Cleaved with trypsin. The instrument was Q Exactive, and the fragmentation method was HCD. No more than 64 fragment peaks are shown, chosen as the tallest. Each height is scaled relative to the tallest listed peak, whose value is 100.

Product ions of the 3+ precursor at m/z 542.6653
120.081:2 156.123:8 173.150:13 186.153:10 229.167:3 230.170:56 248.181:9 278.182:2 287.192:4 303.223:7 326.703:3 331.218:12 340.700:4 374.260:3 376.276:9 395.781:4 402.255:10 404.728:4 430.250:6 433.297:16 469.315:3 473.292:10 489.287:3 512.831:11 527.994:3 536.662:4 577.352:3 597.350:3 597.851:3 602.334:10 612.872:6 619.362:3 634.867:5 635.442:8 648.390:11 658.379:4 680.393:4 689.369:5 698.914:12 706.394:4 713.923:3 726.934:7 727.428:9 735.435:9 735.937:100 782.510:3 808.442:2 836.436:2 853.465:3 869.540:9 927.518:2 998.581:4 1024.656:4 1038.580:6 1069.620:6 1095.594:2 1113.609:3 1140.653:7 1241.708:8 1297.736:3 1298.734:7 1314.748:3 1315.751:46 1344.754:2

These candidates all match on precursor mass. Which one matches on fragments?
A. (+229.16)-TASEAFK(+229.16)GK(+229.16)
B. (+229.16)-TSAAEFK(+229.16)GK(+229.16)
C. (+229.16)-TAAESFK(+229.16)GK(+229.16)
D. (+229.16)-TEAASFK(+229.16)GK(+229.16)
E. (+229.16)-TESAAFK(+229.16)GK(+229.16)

C

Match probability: 99%
Ion assignments: 376.276 -> y1; 433.297 -> y2; 395.781 -> y3 2+; 469.315 -> y4 2+; 1024.656 -> y5; 512.831 -> y5 2+; 577.352 -> y6 2+; 612.872 -> y7 2+; 648.390 -> y8 2+; 331.218 -> b1; 402.255 -> b2; 473.292 -> b3; 602.334 -> b4; 689.369 -> b5; 836.436 -> b6; 597.350 -> b7 2+; 303.223 -> a1; 374.260 -> a2; 808.442 -> a6; 536.662 -> precursor-H2O 3+; 120.081 -> immonium F; 230.170 -> cleaved tag; 597.851 -> b7 2+ iso1